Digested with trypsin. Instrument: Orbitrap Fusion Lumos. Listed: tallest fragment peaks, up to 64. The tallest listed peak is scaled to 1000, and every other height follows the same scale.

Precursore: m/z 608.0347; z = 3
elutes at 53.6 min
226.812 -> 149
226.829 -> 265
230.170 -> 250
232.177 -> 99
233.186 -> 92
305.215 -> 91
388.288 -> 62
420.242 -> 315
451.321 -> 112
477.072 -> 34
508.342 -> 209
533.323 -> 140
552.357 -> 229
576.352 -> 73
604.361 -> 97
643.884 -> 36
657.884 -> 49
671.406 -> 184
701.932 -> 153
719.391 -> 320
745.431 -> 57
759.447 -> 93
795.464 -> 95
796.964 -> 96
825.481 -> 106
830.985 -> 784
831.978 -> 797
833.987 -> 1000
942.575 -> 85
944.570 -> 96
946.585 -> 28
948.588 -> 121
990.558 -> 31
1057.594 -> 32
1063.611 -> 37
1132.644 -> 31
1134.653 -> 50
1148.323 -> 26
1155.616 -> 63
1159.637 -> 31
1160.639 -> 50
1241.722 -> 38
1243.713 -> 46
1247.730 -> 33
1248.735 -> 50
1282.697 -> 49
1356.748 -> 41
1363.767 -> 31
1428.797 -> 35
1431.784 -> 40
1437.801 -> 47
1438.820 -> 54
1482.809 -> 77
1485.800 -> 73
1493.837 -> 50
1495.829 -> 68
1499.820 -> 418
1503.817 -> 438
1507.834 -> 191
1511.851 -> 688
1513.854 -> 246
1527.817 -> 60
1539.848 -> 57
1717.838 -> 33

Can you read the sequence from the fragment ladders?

In neutral form, the 3+ precursor at m/z 608.0347 has a mass of 1821.082 Da.

For the y series, read from the C-terminus and start from water plus a proton (19.018):
y1 451.321: +432.303 = K(+304.21)
y2 508.342: +57.021 = G
y3 671.406: +163.064 = Y
Spacing between the final y ion and MH+: 1150.68 = unidentified residues

Stepping through the b ions from the N-terminus, beginning from a proton (1.007):
b1 420.242: +419.235 = D with the terminal +304.21
b2 533.323: +113.081 = L/I
b3 604.361: +71.038 = A
b4 719.391: +115.030 = D

Joining the ladders at b 719.391 and y 671.406: 432.30 = K(+304.21)

The matching sequence is (tmtpro)-DLADK(tmtpro)YGK(tmtpro), which has a calculated mass of 1821.082 Da. The ladders do not distinguish L from I.

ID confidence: 0.99
Annotated peaks:
- 305.215: tag ion
- 420.242: b1
- 451.321: y1
- 508.342: y2
- 533.323: b2
- 552.357: y4^2+
- 576.352: b5^2+
- 604.361: b3
- 657.884: b6^2+
- 671.406: y3
- 701.932: y7^2+
- 719.391: b4